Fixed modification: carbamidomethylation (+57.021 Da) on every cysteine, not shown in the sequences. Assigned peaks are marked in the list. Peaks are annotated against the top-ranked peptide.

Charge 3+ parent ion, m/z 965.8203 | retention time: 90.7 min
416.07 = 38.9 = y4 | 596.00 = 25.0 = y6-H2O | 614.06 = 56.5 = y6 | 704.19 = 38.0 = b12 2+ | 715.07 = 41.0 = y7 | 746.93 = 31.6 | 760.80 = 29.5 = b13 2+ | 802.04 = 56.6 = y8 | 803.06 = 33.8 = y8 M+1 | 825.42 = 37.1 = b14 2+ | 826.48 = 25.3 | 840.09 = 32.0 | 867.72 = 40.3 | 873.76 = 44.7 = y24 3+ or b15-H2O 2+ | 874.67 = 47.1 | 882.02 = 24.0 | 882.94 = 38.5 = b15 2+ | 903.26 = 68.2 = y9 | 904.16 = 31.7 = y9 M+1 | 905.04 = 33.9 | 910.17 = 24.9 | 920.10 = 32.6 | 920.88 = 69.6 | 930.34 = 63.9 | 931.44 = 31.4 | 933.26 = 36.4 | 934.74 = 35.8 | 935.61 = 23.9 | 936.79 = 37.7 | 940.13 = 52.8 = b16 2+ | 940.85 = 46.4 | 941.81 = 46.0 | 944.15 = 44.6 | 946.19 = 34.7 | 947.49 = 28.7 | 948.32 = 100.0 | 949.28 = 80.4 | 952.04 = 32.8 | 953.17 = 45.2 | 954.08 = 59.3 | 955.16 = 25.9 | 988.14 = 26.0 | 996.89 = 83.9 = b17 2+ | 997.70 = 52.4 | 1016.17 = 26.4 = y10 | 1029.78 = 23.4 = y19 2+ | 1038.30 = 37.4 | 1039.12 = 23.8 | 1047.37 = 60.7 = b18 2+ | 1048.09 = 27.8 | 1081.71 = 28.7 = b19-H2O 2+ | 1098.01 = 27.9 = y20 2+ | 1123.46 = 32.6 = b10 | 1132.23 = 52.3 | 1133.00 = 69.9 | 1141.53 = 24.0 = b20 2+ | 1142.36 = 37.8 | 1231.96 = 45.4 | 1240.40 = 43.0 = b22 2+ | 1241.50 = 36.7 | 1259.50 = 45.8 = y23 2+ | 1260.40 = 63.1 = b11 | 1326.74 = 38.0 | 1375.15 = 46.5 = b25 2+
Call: FETPLLHALTHFLEDDLTSTPTPGDK
Confidence: 50%
Not ruled out: FETPLLHALTHFLEDDITSTPTPGDK (50%)
Observed mass: 2894.439 Da

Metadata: The digesting enzyme was trypsin. Method used for fragmentation: CID. MS2 resolution: low (0.5 m/z tolerance).